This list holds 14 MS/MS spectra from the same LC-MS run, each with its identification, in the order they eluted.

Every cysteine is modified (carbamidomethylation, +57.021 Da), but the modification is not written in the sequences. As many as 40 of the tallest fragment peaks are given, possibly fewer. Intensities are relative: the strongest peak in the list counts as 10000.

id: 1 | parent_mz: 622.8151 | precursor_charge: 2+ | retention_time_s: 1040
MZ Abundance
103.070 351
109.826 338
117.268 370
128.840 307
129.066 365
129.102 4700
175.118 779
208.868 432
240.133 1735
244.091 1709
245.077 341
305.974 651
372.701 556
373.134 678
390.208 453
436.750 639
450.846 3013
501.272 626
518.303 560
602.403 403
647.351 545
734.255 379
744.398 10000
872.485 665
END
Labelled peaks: 129.066 -> b2; 175.118 -> y1; 244.091 -> b3; 245.077 -> internal-DE; 372.701 -> y6(2+); 373.134 -> b4; 390.208 -> y3; 436.750 -> y7(2+); 501.272 -> y8(2+); 518.303 -> y4; 647.351 -> y5; 744.398 -> y6; 872.485 -> y7
Proposed peptides:
- AGDEKPEKSQR (confident, 99%)

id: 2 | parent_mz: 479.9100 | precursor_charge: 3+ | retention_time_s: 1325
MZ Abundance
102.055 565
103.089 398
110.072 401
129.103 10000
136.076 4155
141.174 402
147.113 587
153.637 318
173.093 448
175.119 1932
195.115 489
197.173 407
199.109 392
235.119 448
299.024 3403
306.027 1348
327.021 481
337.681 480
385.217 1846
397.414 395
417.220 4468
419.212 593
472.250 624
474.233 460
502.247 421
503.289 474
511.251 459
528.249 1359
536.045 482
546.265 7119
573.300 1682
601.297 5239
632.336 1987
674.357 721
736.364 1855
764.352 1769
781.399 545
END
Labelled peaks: 102.055 -> immonium E; 136.076 -> immonium Y; 175.119 -> y1; 337.681 -> y6(2+); 385.217 -> b3; 417.220 -> y4; 419.212 -> y7(2+); 472.250 -> b4; 474.233 -> parent-NH3(3+); 502.247 -> b8-H2O(2+); 511.251 -> b8(2+); 528.249 -> y5-H2O; 546.265 -> y5; 573.300 -> a5; 601.297 -> b5; 674.357 -> y6; 736.364 -> a6; 764.352 -> b6
Proposed peptides:
- RLDSEYKEGGQR (confident, 99%)

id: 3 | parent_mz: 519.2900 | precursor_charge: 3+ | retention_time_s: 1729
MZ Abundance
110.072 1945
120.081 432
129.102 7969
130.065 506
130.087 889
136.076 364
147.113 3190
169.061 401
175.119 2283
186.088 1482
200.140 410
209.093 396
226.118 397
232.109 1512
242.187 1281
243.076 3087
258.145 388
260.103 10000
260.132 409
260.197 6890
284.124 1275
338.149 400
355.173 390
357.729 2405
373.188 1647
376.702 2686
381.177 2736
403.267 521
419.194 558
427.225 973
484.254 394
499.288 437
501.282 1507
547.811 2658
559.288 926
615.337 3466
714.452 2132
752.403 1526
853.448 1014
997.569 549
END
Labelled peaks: 120.081 -> immonium F; 129.102 -> y1-H2O; 130.087 -> y1-NH3; 147.113 -> y1; 200.140 -> b2; 258.145 -> y2-NH3; 284.124 -> internal-PAD; 357.729 -> y6(2+); 381.177 -> internal-PPAD; 403.267 -> y3; 499.288 -> y9(2+); 547.811 -> y10(2+); 559.288 -> b5; 714.452 -> y6; 997.569 -> y9
Proposed peptides:
- AKDFPPADPTIKQK (probable, 90%)

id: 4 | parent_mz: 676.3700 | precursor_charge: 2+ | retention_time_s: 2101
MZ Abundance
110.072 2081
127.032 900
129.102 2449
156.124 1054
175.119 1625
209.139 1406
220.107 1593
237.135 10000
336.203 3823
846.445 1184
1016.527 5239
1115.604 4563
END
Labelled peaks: 110.072 -> immonium H; 175.119 -> y1; 209.139 -> a2; 237.135 -> b2; 336.203 -> b3; 1115.604 -> y10
Proposed peptides:
- VHVVALATEQER (probable, 90%)

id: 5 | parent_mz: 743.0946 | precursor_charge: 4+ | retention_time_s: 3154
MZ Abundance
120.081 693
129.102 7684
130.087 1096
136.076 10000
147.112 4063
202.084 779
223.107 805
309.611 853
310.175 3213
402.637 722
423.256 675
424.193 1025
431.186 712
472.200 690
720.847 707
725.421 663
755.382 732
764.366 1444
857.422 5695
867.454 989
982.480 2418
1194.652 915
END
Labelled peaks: 129.102 -> y1-H2O; 130.087 -> y1-NH3; 136.076 -> immonium Y; 147.112 -> y1; 310.175 -> y2; 423.256 -> y3; 720.847 -> y12(2+); 764.366 -> y13(2+); 857.422 -> y15(2+); 867.454 -> y7; 982.480 -> y8
Proposed peptides:
- QDKHYGYNSYSVSNSEKDIMAEIYK (probable, 90%)

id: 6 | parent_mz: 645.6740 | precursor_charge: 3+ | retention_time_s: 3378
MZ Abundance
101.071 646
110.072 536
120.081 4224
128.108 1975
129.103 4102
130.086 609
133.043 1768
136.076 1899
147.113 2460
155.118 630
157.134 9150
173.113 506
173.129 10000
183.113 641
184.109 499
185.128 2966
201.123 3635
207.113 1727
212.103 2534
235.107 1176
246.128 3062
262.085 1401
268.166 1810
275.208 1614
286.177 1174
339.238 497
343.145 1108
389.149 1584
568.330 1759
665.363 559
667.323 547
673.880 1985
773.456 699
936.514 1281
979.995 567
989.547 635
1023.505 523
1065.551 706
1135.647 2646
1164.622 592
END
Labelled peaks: 120.081 -> immonium F; 129.103 -> y1-H2O; 130.086 -> y1-NH3; 133.043 -> immonium C(cam); 147.113 -> y1; 173.129 -> a2; 183.113 -> b2-H2O; 201.123 -> b2; 343.145 -> b3-H2O; 389.149 -> internal-CID; 568.330 -> y9(2+); 665.363 -> y11-NH3(2+); 673.880 -> y11(2+); 1135.647 -> y9
Proposed peptides:
- VTCIDPNPNFEKFLIK (probable, 90%)

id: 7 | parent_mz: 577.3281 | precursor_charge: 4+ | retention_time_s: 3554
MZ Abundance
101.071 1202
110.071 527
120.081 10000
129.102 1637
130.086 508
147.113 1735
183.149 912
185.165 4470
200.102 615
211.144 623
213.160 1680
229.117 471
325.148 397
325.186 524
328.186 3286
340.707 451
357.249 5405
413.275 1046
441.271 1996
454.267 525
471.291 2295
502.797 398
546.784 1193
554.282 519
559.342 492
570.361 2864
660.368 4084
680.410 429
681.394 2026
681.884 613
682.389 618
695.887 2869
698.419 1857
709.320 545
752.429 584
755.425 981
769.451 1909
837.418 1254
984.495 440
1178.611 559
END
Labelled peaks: 101.071 -> immonium Q; 110.071 -> immonium H; 120.081 -> immonium F; 129.102 -> y1-H2O; 130.086 -> y1-NH3; 147.113 -> y1; 183.149 -> internal-PL-CO; 185.165 -> a2; 200.102 -> internal-AQ; 211.144 -> internal-PL; 213.160 -> b2; 229.117 -> internal-DL; 325.186 -> internal-NPL; 328.186 -> b3; 357.249 -> y3; 413.275 -> a4; 441.271 -> b4; 454.267 -> y4-NH3; 471.291 -> y4; 502.797 -> b9(2+); 559.342 -> b10(2+); 570.361 -> y5; 660.368 -> b12(2+); 681.394 -> y6-NH3; 695.887 -> b13(2+); 698.419 -> y6; 752.429 -> y7-NH3; 769.451 -> y7
Proposed peptides:
- IVDLIKGQHLSDAFAQVNPLK (confident, 99%)

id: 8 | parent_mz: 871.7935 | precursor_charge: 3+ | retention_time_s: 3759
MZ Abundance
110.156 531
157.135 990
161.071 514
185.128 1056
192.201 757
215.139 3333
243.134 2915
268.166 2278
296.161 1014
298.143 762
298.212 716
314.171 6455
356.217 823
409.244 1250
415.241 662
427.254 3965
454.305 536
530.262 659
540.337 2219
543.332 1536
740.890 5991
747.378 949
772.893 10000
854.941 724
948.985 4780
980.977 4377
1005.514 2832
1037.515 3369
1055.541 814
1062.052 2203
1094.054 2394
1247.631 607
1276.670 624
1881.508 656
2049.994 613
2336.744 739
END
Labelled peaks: 157.135 -> internal-LA-CO; 185.128 -> internal-LA; 215.139 -> a2; 243.134 -> b2; 296.161 -> b3-H2O; 298.212 -> internal-LAI; 314.171 -> b3; 409.244 -> b4-H2O; 427.254 -> b4; 540.337 -> b5; 543.332 -> y5; 740.890 -> y14-CH4SO(2+); 747.378 -> y7; 772.893 -> y14(2+); 980.977 -> y18(2+); 1005.514 -> y19-CH4SO(2+); 1037.515 -> y19(2+); 1055.541 -> y10-CH4SO; 1062.052 -> y20-CH4SO(2+); 1094.054 -> y20(2+); 1247.631 -> y11
Proposed peptides:
- ELAILLGMLDPAEKDEKGM[+15.9949]PVTAR (probable, 90%)

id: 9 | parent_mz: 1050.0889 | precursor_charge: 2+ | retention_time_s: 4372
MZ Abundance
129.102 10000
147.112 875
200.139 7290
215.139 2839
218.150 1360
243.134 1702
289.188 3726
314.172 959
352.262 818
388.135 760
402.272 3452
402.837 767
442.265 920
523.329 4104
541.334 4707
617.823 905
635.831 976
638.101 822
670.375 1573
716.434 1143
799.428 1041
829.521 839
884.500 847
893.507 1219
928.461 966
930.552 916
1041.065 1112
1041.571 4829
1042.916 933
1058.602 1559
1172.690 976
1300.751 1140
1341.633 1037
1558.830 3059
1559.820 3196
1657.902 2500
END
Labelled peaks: 129.102 -> y1-H2O; 147.112 -> y1; 200.139 -> y2-H2O; 215.139 -> a2; 218.150 -> y2; 243.134 -> b2; 289.188 -> y3; 314.172 -> b3; 388.135 -> internal-EEE; 402.272 -> y4; 442.265 -> b4; 523.329 -> b5-H2O; 541.334 -> b5; 635.831 -> b11(2+); 670.375 -> b6; 716.434 -> y7; 799.428 -> b7; 829.521 -> y8; 884.500 -> y16-H2O(2+); 893.507 -> y16(2+); 928.461 -> b8; 930.552 -> y9; 1041.065 -> parent-H2O(2+); 1041.571 -> parent-NH3(2+); 1300.751 -> y12; 1558.830 -> y14; 1559.820 -> y14 iso1; 1657.902 -> y15
Proposed peptides:
- ELAKVEEEIQTLSQVLAAK (confident, 99%)

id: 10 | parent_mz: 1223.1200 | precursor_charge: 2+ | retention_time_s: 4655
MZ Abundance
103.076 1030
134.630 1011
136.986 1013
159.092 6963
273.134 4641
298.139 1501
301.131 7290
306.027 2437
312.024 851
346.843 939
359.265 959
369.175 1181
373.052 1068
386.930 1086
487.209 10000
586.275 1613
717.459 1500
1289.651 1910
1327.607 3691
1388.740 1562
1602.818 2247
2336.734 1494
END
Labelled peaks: 159.092 -> immonium W; 273.134 -> a2; 301.131 -> b2; 359.265 -> y3; 487.209 -> b3; 586.275 -> b4; 717.459 -> y7; 1289.651 -> y12; 1388.740 -> y13; 1602.818 -> y15
Proposed peptides:
- NWWVASVDVVENEEASASIIVK (probable, 90%)

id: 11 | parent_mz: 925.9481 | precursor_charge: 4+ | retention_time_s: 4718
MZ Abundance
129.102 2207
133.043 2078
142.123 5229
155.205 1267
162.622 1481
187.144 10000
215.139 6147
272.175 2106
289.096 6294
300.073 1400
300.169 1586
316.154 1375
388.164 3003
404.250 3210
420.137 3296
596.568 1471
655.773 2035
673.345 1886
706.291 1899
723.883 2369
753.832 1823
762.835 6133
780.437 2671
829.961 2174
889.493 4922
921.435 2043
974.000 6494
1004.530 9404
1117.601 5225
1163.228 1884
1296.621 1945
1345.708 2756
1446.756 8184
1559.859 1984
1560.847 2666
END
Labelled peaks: 129.102 -> y1-H2O; 133.043 -> immonium C(cam); 187.144 -> a2; 215.139 -> b2; 289.096 -> internal-CQ; 388.164 -> internal-CQV; 404.250 -> y4; 420.137 -> internal-MCQ; 723.883 -> y13(2+); 753.832 -> b13-H2O(2+); 762.835 -> b13(2+); 780.437 -> y14(2+); 829.961 -> y15(2+); 889.493 -> y8; 921.435 -> parent-H2O(4+); 974.000 -> y17(2+); 1004.530 -> y9; 1117.601 -> y10; 1345.708 -> y12; 1446.756 -> y13; 1559.859 -> y14
Proposed peptides:
- ITNDCPEHLESIDVMCQVLTDLIDEEVKSGIK (probable, 90%)

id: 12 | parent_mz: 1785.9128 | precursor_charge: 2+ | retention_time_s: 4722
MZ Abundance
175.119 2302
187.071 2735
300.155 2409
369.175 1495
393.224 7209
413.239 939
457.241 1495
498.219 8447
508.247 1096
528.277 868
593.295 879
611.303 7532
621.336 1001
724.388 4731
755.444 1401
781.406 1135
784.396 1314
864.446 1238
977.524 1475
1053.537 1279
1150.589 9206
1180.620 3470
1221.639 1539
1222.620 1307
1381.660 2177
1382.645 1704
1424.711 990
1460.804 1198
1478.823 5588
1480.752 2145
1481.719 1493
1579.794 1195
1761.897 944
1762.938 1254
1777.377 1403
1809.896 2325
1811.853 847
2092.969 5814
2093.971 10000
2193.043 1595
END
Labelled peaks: 175.119 -> y1; 187.071 -> internal-GE; 300.155 -> internal-LGE; 369.175 -> b4; 393.224 -> y3; 413.239 -> internal-LGEL; 498.219 -> b5; 508.247 -> y4; 593.295 -> b6-H2O; 611.303 -> b6; 621.336 -> y5; 724.388 -> b7; 781.406 -> b8; 784.396 -> y6; 864.446 -> b9-H2O; 977.524 -> b10-H2O; 1053.537 -> y9; 1150.589 -> y10; 1180.620 -> b12; 1222.620 -> y23-H2O(2+); 1381.660 -> y12; 1460.804 -> b15-H2O; 1478.823 -> b15; 1579.794 -> y14; 1809.896 -> y16
Proposed peptides:
- [-17.0265]-QSLGELIGTLNAAKVPADTEVVCAPPTAYIDFAR (confident, 99%)

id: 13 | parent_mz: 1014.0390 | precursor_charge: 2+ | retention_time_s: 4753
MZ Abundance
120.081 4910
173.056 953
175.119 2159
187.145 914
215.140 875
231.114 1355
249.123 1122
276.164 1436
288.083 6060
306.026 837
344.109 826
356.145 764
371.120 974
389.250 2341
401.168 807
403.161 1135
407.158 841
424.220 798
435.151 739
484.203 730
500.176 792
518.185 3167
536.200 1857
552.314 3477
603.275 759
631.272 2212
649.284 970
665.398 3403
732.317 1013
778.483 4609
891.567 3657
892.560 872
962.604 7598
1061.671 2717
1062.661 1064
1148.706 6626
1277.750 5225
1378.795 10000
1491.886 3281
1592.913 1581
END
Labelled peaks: 120.081 -> immonium F; 173.056 -> b2; 175.119 -> y1; 187.145 -> internal-TL-CO; 215.140 -> internal-TL; 231.114 -> internal-FT-H2O; 249.123 -> internal-FT; 276.164 -> y2; 288.083 -> b3; 389.250 -> y3; 407.158 -> a4; 435.151 -> b4; 518.185 -> b5-H2O; 536.200 -> b5; 552.314 -> y4; 631.272 -> b6-H2O; 649.284 -> b6; 665.398 -> y5; 732.317 -> b7-H2O; 778.483 -> y6; 891.567 -> y7; 962.604 -> y8; 1061.671 -> y9; 1148.706 -> y10; 1277.750 -> y11; 1378.795 -> y12; 1491.886 -> y13; 1592.913 -> y14
Proposed peptides:
- DGDFTLTESVAILLYLTR (confident, 99%)

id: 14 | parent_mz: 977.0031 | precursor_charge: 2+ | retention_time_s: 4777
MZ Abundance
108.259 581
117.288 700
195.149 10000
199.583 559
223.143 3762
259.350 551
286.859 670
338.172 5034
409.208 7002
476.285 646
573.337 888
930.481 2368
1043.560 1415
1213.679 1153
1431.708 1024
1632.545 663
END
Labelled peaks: 409.208 -> y3; 476.285 -> b4; 930.481 -> y7; 1431.708 -> b11
Proposed peptides:
- KFVTQQQYRDHLFDK (probable, 90%)

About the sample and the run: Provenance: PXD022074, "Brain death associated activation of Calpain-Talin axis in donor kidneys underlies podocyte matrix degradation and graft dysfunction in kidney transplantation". Sample species: Homo sapiens. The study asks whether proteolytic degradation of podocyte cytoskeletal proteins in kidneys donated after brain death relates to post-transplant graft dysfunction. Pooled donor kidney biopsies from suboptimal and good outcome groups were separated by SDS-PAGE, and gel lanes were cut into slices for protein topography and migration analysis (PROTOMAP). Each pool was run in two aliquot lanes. Recorded for this sample: run type: fraction series; material: kidney cortex biopsy, pooled; fraction: gel slice 19. Digestion enzyme: trypsin. Mass spectrometer used: Q Exactive HF.